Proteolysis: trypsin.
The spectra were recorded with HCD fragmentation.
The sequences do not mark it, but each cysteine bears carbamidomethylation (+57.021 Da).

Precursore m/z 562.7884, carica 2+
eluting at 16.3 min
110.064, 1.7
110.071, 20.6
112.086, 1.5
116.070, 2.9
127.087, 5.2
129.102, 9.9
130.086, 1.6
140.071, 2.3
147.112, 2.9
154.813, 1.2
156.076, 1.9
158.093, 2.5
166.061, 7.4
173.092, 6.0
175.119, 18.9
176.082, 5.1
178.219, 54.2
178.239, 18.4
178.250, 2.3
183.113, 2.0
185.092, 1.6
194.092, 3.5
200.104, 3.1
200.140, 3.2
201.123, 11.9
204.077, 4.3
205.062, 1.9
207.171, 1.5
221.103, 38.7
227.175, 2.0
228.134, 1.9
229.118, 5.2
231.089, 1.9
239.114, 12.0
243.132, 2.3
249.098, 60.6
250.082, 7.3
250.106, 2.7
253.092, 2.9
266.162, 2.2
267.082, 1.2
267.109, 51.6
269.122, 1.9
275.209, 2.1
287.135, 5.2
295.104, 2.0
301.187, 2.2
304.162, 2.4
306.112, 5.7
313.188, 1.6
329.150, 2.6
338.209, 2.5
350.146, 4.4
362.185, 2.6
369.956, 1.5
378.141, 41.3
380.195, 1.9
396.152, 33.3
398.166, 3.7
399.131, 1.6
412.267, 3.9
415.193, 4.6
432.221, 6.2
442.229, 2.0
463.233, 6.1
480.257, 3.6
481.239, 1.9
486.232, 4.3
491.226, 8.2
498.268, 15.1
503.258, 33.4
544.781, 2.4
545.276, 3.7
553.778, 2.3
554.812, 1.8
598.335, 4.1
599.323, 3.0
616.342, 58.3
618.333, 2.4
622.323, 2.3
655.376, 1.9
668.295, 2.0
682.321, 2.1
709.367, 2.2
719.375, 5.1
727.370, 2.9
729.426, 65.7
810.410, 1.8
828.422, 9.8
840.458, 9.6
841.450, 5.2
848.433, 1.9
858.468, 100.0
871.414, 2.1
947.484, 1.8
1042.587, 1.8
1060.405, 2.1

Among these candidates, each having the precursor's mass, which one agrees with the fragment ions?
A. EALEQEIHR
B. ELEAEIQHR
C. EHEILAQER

Choice C, EHEILAQER. Compare the matched b and y ions: 2 for A, 3 for B and 11 for C.

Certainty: 99%
Peak annotations: 110.07 is Imm-H; 112.09 is Imm-R-NH3; 158.09 is y(1)-NH3+; 175.12 is y(1)+; 200.10 is int. AQ; 227.18 is int. IL; 239.11 is a(2)+; 243.13 is int. EI; 249.10 is b(2)-H2O+; 267.11 is b(2)+; 287.14 is y(2)-NH3+; 304.16 is y(2)+; 313.19 is int. LAQ; 362.19 is int. HEI-H2O; 378.14 is b(3)-H2O+; 380.20 is int. HEI; 396.15 is b(3)+; 415.19 is y(3)-NH3+; 432.22 is y(3)+; 442.23 is int. LAQE; 486.23 is y(4)-NH3+; 491.23 is b(4)-H2O+; 498.27 is y(8)++; 503.26 is y(4)+; 553.78 is parent-H2O++; 598.34 is y(5)-H2O+; 616.34 is y(5)+; 622.32 is b(5)+; 729.43 is y(6)+; 840.46 is y(7)-H2O+; 841.45 is y(7)-NH3+; 858.47 is y(7)+